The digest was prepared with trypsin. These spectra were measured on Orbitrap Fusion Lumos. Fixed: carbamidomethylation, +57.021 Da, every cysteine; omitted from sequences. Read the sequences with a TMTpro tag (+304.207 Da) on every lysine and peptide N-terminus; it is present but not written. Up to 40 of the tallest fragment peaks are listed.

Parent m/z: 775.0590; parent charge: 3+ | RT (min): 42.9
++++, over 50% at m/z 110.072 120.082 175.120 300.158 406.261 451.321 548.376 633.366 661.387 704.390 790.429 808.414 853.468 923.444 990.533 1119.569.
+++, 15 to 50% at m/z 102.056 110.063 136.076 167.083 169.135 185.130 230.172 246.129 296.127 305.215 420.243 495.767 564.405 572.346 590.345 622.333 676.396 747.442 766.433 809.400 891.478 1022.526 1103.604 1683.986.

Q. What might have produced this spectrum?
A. TPSAETPSEPVDWTFAQR
Match confidence: 0.99

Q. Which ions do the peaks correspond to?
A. 175.120 -> y1, 622.333 -> y5, 808.414 -> y6, 923.444 -> y7, 1119.569 -> y9, 406.261 -> b1, 590.345 -> b3, 661.387 -> b4, 790.429 -> b5, 891.478 -> b6, 102.056 -> E immonium, 120.082 -> F immonium, 305.215 -> intact tag

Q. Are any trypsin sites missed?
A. There are none.